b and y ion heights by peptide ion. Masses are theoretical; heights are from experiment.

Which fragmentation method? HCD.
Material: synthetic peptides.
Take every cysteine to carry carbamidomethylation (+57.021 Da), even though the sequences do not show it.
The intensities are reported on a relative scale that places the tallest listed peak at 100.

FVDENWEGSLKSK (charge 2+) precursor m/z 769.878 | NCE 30
1391.680 ... 4% y12
1292.612 ... 100% y11
1177.585 ... 22% y10
1048.542 ... 33% y9
934.499 ... 40% y8
791.336 ... 5% b6
748.420 ... 52% y7
696.344 ... 18% y12 2+
646.810 ... 38% y11 2+
619.377 ... 49% y6
605.257 ... 7% b5
589.296 ... 9% y10 2+
562.356 ... 8% y5
524.775 ... 5% y9 2+
491.214 ... 12% b4
475.324 ... 7% y4
362.240 ... 19% y3
362.171 ... 33% b3
247.144 ... 39% b2
234.145 ... 38% y2
147.113 ... 7% y1

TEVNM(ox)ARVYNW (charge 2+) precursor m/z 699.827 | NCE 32
1194.557 ... 15% b10
1168.557 ... 27% y9
1080.514 ... 19% b9
1069.488 ... 39% y8
955.445 ... 14% y7
917.451 ... 16% b8
818.383 ... 11% b7
808.410 ... 25% y6
737.373 ... 14% y5
591.244 ... 2% b5
482.203 ... 3% y3
459.229 ... 3% b8 2+
444.209 ... 4% b4
409.695 ... 3% b7 2+
330.166 ... 9% b3
319.140 ... 18% y2
231.098 ... 100% b2
205.097 ... 24% y1

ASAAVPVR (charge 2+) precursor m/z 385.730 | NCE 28
699.415 ... 15% y7
612.383 ... 86% y6
541.346 ... 100% y5
470.309 ... 50% y4
371.240 ... 95% y3
350.211 ... 12% y7 2+
301.151 ... 17% b4
230.114 ... 26% b3
175.119 ... 41% y1
159.076 ... 42% b2

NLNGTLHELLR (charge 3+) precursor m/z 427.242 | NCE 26
881.520 ... 5% y7
780.473 ... 21% y6
667.389 ... 54% y5
583.338 ... 12% y10 2+
530.330 ... 47% y4
526.796 ... 100% y9 2+
469.775 ... 42% y8 2+
441.264 ... 8% y7 2+
401.287 ... 18% y3
390.740 ... 25% y6 2+
334.198 ... 37% y5 2+
288.203 ... 9% y2
228.134 ... 21% b2
175.119 ... 18% y1

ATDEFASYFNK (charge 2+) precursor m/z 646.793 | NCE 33
1120.495 ... 47% y9
1005.468 ... 24% y8
876.425 ... 78% y7
729.357 ... 100% y6
658.320 ... 83% y5
571.287 ... 35% y4
417.162 ... 28% b4
408.224 ... 55% y3
288.119 ... 31% b3
261.156 ... 69% y2
173.092 ... 69% b2
147.113 ... 56% y1

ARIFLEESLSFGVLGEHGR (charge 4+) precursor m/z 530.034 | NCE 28
1058.538 ... 6% y10
971.506 ... 7% y9
946.499 ... 23% b8
859.467 ... 21% b7
824.437 ... 26% y8
767.416 ... 6% y7
758.873 ... 4% y14 2+
730.425 ... 35% b6
694.352 ... 14% y13 2+
668.347 ... 55% y6
648.339 ... 1% b18 3+
629.831 ... 20% y12 2+
601.382 ... 35% b5
586.315 ... 14% y11 2+
573.811 ... 5% b10 2+
555.263 ... 50% y5
529.773 ... 100% y10 2+
498.242 ... 2% y4
488.298 ... 22% b4
486.257 ... 32% y9 2+
473.753 ... 6% b8 2+
430.237 ... 2% b7 2+
412.722 ... 39% y8 2+
384.212 ... 5% y7 2+
369.199 ... 10% y3
365.716 ... 4% b6 2+
341.230 ... 2% b3
334.677 ... 13% y6 2+
301.195 ... 1% b5 2+
278.135 ... 2% y5 2+
232.140 ... 6% y2
175.119 ... 4% y1

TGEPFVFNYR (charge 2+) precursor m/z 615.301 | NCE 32
1128.547 ... 3% y9
1071.526 ... 3% y8
942.483 ... 100% y7
845.430 ... 33% y6
778.377 ... 1% b7
698.362 ... 44% y5
631.309 ... 2% b6
599.294 ... 46% y4
536.267 ... 1% y8 2+
532.240 ... 2% b5
471.745 ... 69% y7 2+
452.225 ... 13% y3
423.219 ... 1% y6 2+
385.172 ... 1% b4
338.182 ... 7% y2
288.119 ... 16% b3
175.119 ... 10% y1
159.076 ... 36% b2

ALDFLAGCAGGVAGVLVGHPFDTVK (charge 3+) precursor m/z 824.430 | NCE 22
1359.673 ... 1% b15
1339.737 ... 1% y13
1268.700 ... 1% y12
1260.604 ... 1% b14
1203.583 ... 1% b13
1144.081 ... 6% y23 2+
1132.546 ... 1% b12
1112.610 ... 2% y10
1086.567 ... 4% y22 2+
1063.030 ... 1% b22 2+
1013.033 ... 21% y21 2+
999.526 ... 2% y9
976.456 ... 1% b10
956.491 ... 89% y20 2+
920.972 ... 100% y19 2+
919.434 ... 5% b9
900.457 ... 5% y8
892.462 ... 19% y18 2+
883.456 ... 1% b19 2+
848.397 ... 5% b8
843.436 ... 2% y7
812.446 ... 20% y17 2+
776.928 ... 23% y16 2+
748.417 ... 6% y15 2+
719.906 ... 2% y14 2+
706.377 ... 4% y6
688.366 ... 7% b7
670.372 ... 4% y13 2+
634.854 ... 2% y12 2+
631.345 ... 38% b6
606.343 ... 1% y11 2+
560.308 ... 38% b5
556.809 ... 1% y10 2+
500.267 ... 1% y9 2+
462.256 ... 1% y4
450.732 ... 1% y8 2+
447.224 ... 37% b4
422.222 ... 1% y7 2+
347.229 ... 3% y3
300.155 ... 19% b3
246.181 ... 1% y2
185.128 ... 7% b2
147.113 ... 1% y1